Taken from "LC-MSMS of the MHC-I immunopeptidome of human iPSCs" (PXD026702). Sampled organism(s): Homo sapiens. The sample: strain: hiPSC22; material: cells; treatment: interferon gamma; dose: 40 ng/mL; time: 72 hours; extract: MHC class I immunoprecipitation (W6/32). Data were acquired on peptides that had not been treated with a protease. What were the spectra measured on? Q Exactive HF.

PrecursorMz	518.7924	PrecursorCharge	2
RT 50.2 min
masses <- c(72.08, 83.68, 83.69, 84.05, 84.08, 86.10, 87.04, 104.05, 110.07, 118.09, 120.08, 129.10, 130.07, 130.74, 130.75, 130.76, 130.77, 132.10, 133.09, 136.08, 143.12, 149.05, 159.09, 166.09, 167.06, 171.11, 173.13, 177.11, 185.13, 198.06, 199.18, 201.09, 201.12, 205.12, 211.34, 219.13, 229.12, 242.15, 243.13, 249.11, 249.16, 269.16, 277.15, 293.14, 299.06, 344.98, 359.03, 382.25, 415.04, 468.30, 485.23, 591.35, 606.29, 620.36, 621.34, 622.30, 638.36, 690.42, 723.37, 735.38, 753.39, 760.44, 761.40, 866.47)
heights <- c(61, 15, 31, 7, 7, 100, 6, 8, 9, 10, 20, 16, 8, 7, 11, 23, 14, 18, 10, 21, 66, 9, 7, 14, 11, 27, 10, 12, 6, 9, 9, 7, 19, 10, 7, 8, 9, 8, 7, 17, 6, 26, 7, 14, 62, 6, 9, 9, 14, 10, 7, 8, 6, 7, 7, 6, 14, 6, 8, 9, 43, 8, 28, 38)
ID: AVLDQQIHL, 0.99
Elemental formula: C46H77N13O14; Monoisotopic mass: 1035.5713 Da; Mass error: -1.0 ppm; Intensity explained: 46%; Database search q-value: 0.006; Source protein: Tubulin epsilon and delta complex protein 2 (TEDC2, Q7L2K0); Organism: Homo sapiens; Stretches of unproven order: A1-V2
Ion assignments:
86.10  immonium L/I
143.12  a2
72.08  immonium V
753.39  y6
866.47  y7
171.11  b2
269.16  y2
201.12  LD-28 internal
132.10  y1
638.36  y5
229.12  LD internal
382.25  y3
110.07  immonium H
735.38  y6-18
242.15  QI internal
84.05  immonium Q-17
621.34  y5-17
485.23  LDQQ internal